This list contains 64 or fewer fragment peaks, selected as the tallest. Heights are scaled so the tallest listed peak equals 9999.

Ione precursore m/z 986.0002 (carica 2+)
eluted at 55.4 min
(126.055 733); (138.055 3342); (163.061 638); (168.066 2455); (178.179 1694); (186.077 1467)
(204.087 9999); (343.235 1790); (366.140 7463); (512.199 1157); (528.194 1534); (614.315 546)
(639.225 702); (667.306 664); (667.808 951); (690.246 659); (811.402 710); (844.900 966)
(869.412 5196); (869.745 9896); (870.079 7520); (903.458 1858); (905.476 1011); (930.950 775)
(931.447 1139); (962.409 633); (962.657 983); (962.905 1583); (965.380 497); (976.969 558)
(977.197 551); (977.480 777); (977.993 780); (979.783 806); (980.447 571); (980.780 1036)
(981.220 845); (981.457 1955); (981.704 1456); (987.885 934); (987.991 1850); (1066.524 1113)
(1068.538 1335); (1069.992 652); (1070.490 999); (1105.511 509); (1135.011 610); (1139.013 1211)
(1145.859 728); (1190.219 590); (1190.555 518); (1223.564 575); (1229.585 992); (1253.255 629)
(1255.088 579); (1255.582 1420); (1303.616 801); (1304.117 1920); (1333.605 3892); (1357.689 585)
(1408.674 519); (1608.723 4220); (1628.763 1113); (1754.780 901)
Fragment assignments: {"343.235": "y_3 +PVK", "903.458": "y_8", "1066.524": "y_9 +Y", "1229.585": "y_10 +Y", "1357.689": "y_11 +K", "614.315": "b_6", "905.476": "b_8 +KY", "1068.538": "b_9 +Y", "1408.674": "b_12 +PNE", "1628.763": "b_14 +GY", "977.480": "precursor-NH3²⁺"}
Best match: SVLQADKYYPNEGYPVK
Estimated confidence: medium, 80%

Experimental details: Enzyme: trypsin. How were the spectra acquired? On Orbitrap Fusion Lumos, using HCD.